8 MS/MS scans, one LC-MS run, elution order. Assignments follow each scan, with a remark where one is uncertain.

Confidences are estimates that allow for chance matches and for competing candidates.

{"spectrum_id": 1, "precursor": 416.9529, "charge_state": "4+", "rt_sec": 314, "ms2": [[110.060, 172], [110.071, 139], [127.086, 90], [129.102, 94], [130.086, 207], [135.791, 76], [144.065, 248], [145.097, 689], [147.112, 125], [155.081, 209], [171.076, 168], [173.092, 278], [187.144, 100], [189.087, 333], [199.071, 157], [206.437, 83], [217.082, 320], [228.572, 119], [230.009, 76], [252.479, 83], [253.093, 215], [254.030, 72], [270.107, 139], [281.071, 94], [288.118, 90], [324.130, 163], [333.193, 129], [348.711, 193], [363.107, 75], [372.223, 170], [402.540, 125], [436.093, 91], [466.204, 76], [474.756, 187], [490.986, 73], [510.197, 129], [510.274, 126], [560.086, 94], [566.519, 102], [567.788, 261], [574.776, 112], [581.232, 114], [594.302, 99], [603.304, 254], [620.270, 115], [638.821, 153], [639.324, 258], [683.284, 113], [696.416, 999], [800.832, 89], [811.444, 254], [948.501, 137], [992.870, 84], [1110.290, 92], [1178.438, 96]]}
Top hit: ATDTAADAHDPARPGAK
Confidence in the match: high
Assignments: [(147.112, "y1"), (372.223, "y4"), (696.416, "y7"), (348.711, "y7^2"), (811.444, "y8"), (948.501, "y9"), (474.756, "y9^2"), (510.274, "y10^2"), (567.788, "y11^2"), (603.304, "y12^2"), (402.540, "y12^3"), (638.821, "y13^2"), (173.092, "b2"), (288.118, "b3"), (129.102, "y1-H2O"), (130.086, "y1-NH3"), (594.302, "y12-H2O^2"), (155.081, "b2-H2O"), (270.107, "b3-H2O"), (145.097, "a2"), (189.087, "internal TD-CO"), (199.071, "internal TD-H2O"), (217.082, "internal TD"), (253.093, "internal HD"), (324.130, "internal DAH"), (110.071, "Imm-H")]

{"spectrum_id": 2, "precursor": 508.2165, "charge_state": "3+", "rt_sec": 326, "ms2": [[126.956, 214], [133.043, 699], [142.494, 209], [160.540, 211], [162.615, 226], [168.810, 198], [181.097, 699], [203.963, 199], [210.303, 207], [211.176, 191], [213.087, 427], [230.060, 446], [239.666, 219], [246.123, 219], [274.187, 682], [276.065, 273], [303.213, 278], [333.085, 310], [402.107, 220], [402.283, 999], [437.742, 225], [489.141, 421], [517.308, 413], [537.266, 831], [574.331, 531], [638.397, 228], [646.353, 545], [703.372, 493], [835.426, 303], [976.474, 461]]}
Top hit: C[Carbamidomethyl]DSSPDSAED[Carbamidomethyl]VRK
Confidence in the match: very low
Close rivals: C[Carbamidomethyl]DSSPD[Carbamidomethyl]SAEDVRK - very low; C[Carbamidomethyl]DSSPDSAE[Carbamidomethyl]DVRK - very low
The site of the modification is ambiguous.
Assignments (top candidate): [(303.213, "y2"), (402.283, "y3"), (574.331, "y4"), (703.372, "y5"), (976.474, "y8"), (537.266, "y9^2"), (276.065, "b2"), (133.043, "a1")]

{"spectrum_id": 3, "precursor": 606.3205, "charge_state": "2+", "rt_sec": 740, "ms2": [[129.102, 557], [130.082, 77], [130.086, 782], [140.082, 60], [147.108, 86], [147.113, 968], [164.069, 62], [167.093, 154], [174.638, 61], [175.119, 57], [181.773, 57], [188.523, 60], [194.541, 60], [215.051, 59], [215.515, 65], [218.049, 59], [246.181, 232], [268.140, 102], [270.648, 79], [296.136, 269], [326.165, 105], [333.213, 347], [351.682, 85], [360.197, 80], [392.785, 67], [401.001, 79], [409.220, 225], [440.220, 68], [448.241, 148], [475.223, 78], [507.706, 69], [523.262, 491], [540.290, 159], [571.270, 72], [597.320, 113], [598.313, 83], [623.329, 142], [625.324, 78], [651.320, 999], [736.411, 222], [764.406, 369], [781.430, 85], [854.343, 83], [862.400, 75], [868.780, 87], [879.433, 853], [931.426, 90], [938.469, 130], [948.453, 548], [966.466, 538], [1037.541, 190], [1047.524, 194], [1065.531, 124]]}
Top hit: [Carbamidomethyl]-HTLNQIDSVK
Confidence in the match: low
Close rivals: H[Carbamidomethyl]TLNQIDSVK - very low
The site of the modification is ambiguous.
Assignments (top candidate): [(147.113, "y1"), (246.181, "y2"), (333.213, "y3"), (448.241, "y4"), (296.136, "b2"), (409.220, "b3"), (523.262, "b4"), (651.320, "b5"), (326.165, "b5^2"), (764.406, "b6"), (879.433, "b7"), (440.220, "b7^2"), (966.466, "b8"), (1065.531, "b9"), (129.102, "y1-H2O"), (130.086, "y1-NH3"), (862.400, "b7-NH3"), (948.453, "b8-H2O"), (475.223, "b8-NH3^2"), (1047.524, "b9-H2O"), (167.093, "a1"), (268.140, "a2"), (623.329, "a5"), (736.411, "a6"), (938.469, "a8"), (1037.541, "a9"), (597.320, "parent-H2O^2")]

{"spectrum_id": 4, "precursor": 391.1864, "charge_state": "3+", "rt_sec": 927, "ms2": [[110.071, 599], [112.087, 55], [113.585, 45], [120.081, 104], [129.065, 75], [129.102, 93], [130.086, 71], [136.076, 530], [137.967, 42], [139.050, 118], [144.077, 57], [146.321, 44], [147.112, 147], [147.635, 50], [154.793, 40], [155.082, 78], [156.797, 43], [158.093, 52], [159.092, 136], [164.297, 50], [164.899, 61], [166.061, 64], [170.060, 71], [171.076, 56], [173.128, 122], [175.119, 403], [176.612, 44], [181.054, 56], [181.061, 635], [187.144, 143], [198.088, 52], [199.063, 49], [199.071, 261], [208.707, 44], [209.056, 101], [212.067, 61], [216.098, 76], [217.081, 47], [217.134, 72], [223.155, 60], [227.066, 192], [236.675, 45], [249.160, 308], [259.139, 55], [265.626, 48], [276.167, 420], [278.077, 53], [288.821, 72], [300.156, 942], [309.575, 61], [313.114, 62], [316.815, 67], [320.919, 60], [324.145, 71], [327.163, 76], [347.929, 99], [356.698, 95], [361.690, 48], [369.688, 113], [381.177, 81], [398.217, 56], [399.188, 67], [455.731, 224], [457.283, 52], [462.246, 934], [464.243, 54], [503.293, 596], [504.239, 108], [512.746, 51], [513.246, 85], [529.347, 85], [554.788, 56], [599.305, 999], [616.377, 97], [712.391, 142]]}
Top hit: EDNTIHWTR
Confidence in the match: high
Assignments: [(175.119, "y1"), (276.167, "y2"), (462.246, "y3"), (599.305, "y4"), (300.156, "y4^2"), (712.391, "y5"), (356.698, "y5^2"), (464.243, "y7^2"), (158.093, "y1-NH3"), (259.139, "y2-NH3"), (398.217, "y6-H2O^2"), (455.731, "y7-NH3^2"), (512.746, "y8-H2O^2"), (513.246, "y8-NH3^2"), (227.066, "b2-H2O"), (217.081, "a2"), (198.088, "internal NT-H2O"), (216.098, "internal NT"), (324.145, "internal HW"), (110.071, "Imm-H"), (112.087, "Imm-R-NH3"), (159.092, "Imm-W")]

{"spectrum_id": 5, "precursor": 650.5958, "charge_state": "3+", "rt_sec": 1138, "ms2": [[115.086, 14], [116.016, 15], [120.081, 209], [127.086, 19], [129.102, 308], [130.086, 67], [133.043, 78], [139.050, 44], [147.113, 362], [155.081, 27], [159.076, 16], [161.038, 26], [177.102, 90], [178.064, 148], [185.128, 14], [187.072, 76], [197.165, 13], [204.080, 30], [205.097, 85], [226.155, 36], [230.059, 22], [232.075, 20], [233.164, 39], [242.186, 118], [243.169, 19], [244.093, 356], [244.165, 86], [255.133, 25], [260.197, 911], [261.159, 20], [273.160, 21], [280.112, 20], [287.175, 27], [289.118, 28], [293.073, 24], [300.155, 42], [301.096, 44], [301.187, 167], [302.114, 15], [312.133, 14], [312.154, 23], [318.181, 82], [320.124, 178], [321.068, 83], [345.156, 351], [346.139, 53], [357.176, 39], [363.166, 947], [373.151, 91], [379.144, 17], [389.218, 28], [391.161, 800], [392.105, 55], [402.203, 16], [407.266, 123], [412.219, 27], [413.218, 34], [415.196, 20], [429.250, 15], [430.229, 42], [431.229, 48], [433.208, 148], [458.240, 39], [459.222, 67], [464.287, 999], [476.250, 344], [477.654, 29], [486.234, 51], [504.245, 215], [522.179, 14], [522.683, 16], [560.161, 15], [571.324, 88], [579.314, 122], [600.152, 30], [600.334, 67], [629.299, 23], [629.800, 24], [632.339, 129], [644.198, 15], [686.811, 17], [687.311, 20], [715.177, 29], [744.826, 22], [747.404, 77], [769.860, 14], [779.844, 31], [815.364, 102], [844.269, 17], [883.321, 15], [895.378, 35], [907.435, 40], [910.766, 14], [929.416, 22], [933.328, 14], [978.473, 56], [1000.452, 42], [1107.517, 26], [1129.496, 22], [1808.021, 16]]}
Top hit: C[Carbamidomethyl]C[Carbamidomethyl]AADDKEAC[Carbamidomethyl]FAVEGPK with a sodium ion in place of a proton (+21.982 Da); the site is not settled
Confidence in the match: fairly high
Assignments: [(147.113, "y1"), (244.165, "y2"), (301.187, "y3"), (430.229, "y4"), (600.334, "y6"), (747.404, "y7"), (907.435, "y8"), (978.473, "y9"), (1129.496, "y10"), (629.299, "y11^2"), (686.811, "y12^2"), (779.844, "y14^2"), (815.364, "y15^2"), (895.378, "y16^2"), (321.068, "b2"), (392.105, "b3"), (522.179, "b9^2"), (129.102, "y1-H2O"), (130.086, "y1-NH3"), (226.155, "y2-H2O"), (412.219, "y4-H2O"), (560.161, "b5-H2O"), (477.654, "b8-H2O^2"), (133.043, "a1"), (293.073, "a2"), (120.081, "Imm-F"), (522.683, "b9^2 13C"), (629.800, "y11^2 13C"), (687.311, "y12^2 13C")]

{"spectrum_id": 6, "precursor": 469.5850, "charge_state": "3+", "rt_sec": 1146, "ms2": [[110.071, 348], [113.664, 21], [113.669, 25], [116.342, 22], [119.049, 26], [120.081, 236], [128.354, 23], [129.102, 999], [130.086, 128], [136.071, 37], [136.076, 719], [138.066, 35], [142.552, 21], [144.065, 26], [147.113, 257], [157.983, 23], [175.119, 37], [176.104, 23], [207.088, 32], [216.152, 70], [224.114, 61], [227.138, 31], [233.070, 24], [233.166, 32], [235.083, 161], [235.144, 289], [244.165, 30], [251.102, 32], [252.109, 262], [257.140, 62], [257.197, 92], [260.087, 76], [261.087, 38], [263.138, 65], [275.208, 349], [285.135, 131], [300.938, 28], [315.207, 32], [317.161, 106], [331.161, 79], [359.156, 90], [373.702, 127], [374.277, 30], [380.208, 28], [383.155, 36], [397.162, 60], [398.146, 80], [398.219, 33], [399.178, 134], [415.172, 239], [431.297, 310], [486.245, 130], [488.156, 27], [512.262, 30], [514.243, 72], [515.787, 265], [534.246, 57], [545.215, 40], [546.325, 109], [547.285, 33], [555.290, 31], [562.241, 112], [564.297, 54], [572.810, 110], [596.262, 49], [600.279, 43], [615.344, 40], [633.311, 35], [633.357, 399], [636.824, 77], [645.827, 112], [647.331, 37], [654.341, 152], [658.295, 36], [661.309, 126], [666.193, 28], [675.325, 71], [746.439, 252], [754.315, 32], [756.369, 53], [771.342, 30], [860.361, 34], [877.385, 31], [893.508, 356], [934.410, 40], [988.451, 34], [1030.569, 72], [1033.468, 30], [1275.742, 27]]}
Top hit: VYNHFISDGVKK
Confidence in the match: high
Assignments: [(147.113, "y1"), (275.208, "y2"), (374.277, "y3"), (431.297, "y4"), (216.152, "y4^2"), (546.325, "y5"), (633.357, "y6"), (746.439, "y7"), (893.508, "y8"), (1030.569, "y9"), (515.787, "y9^2"), (572.810, "y10^2"), (654.341, "y11^2"), (263.138, "b2"), (514.243, "b4"), (661.309, "b5"), (331.161, "b5^2"), (1033.468, "b9"), (129.102, "y1-H2O"), (130.086, "y1-NH3"), (257.197, "y2-H2O"), (615.344, "y6-H2O"), (564.297, "y10-NH3^2"), (645.827, "y11-NH3^2"), (235.144, "a2"), (486.245, "a4"), (633.311, "a5"), (224.114, "internal NH-CO"), (252.109, "internal NH"), (257.140, "internal HF-CO"), (260.087, "internal SDG"), (285.135, "internal HF"), (359.156, "internal SDGV"), (398.219, "internal HFI"), (399.178, "internal NHF"), (415.172, "internal YNH"), (512.262, "internal NHFI"), (562.241, "internal YNHF"), (110.071, "Imm-H"), (120.081, "Imm-F"), (136.076, "Imm-Y")]

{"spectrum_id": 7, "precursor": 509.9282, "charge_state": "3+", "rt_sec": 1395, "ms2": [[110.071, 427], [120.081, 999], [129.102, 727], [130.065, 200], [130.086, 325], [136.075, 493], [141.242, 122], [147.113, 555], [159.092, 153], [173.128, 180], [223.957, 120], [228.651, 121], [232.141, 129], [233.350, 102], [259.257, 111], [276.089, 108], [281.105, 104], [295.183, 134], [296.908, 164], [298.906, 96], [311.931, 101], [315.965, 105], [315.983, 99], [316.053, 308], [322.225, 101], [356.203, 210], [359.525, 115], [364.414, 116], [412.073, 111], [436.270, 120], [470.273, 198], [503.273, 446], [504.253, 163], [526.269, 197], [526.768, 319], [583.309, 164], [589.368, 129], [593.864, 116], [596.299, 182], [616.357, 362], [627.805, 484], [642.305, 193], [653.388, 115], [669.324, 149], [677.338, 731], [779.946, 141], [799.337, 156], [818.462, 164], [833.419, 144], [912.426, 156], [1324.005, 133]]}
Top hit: RAQFILQGDAC[Carbamidomethyl]VK plus a sodium ion in place of a proton (+21.982 Da), site not determined
Confidence in the match: fairly high
Assignments: [(147.113, "y1"), (799.337, "y7"), (912.426, "y8"), (356.203, "b3"), (503.273, "b4"), (616.357, "b5"), (526.269, "b9^2"), (129.102, "y1-H2O"), (130.086, "y1-NH3"), (642.305, "y11-NH3^2"), (677.338, "y12-H2O^2"), (504.253, "parent-NH3^3"), (120.081, "Imm-F")]

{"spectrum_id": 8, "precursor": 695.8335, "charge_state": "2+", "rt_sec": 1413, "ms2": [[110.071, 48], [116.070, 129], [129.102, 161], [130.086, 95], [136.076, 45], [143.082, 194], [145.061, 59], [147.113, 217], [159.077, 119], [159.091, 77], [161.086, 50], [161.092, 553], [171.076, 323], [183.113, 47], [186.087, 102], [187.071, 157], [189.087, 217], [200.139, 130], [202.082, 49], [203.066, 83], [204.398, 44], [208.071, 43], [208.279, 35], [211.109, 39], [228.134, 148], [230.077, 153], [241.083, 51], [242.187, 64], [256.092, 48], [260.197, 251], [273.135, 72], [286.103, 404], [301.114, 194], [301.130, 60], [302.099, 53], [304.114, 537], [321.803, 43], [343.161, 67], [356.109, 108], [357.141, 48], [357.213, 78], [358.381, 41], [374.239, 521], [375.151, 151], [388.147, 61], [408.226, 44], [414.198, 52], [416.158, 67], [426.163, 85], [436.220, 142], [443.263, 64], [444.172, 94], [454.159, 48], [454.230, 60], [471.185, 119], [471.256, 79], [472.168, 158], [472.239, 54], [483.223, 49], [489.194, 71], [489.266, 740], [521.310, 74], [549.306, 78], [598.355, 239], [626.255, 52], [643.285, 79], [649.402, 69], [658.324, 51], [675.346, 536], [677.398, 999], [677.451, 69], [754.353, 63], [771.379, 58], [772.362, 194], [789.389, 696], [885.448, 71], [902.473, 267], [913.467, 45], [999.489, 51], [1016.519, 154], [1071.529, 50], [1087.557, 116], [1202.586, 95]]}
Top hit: TSDANINWN[Deamidated]NLK
Confidence in the match: fairly high
Close rivals: TSDANINWNN[Deamidated]LK - very low
The site of the modification is ambiguous.
Assignments (top candidate): [(147.113, "y1"), (260.197, "y2"), (374.239, "y3"), (489.266, "y4"), (675.346, "y5"), (789.389, "y6"), (902.473, "y7"), (1016.519, "y8"), (1087.557, "y9"), (1202.586, "y10"), (189.087, "b2"), (304.114, "b3"), (375.151, "b4"), (489.194, "b5"), (129.102, "y1-H2O"), (130.086, "y1-NH3"), (242.187, "y2-H2O"), (357.213, "y3-NH3"), (471.256, "y4-H2O"), (472.239, "y4-NH3"), (658.324, "y5-NH3"), (772.362, "y6-NH3"), (885.448, "y7-NH3"), (999.489, "y8-NH3"), (171.076, "b2-H2O"), (286.103, "b3-H2O"), (357.141, "b4-H2O"), (471.185, "b5-H2O"), (472.168, "b5-NH3"), (161.092, "a2"), (159.077, "internal DA-CO"), (186.087, "internal AN"), (187.071, "internal DA"), (200.139, "internal NI-CO"), (202.082, "internal N[Deamidated]N-CO"), (203.066, "internal SD"), (228.134, "internal NI"), (230.077, "internal N[Deamidated]N"), (273.135, "internal NW-CO"), (301.114, "internal DAN"), (301.130, "internal NW"), (343.161, "internal N[Deamidated]NL"), (388.147, "internal SDAN"), (414.198, "internal DANI"), (416.158, "internal NWN[Deamidated]"), (159.091, "Imm-W")]

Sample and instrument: This one is from Homo sapiens. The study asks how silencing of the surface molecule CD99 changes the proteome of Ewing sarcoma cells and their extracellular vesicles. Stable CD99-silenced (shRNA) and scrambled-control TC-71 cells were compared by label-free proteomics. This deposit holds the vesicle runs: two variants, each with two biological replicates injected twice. The sample: strain: TC-71; material: extracellular vesicles from cell culture medium; health: Ewing sarcoma; medium: IMDM with 10% vesicle-depleted fetal bovine serum; time: 24 h conditioning; extract: RIPA lysate, tryptic digest. Protease used: trypsin. Tandem mass spectra were obtained on Q Exactive.